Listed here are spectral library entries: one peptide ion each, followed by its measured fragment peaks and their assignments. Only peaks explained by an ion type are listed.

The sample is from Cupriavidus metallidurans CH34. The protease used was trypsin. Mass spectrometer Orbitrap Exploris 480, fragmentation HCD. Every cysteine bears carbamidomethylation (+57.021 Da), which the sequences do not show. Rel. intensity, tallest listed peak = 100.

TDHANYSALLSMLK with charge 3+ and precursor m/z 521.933
157.133;31.0 internal-AL-CO
173.128;15.6 internal-LS-CO
185.129;24.1 internal-AL
191.084;9.6 internal-SM-CO
199.181;22.9 internal-LL-CO
201.123;23.7 internal-LS
219.080;38.5 internal-SM
227.175;14.1 internal-LL
242.189;11.0 y2-H2O
253.094;17.6 internal-DH
260.197;72.4 y2
314.154;43.8 internal-LSM-H2O
323.148;13.1 internal-HAN
332.164;18.9 internal-LSM
336.132;8.8 b3-H2O
354.138;38.1 b3
391.238;18.9 y3
425.180;37.2 b4
438.175;12.9 internal-DHAN
445.251;11.7 internal-LLSM
478.268;94.6 y4
539.221;70.0 b5
591.355;100.0 y5
674.290;13.4 a6
702.280;46.1 b6
704.439;57.2 y6
771.302;28.4 b7-H2O
775.477;43.0 y7
789.323;22.8 b7
842.344;25.8 b8-H2O
843.335;19.1 b8-NH3
860.351;20.9 b8
P(correct): 99%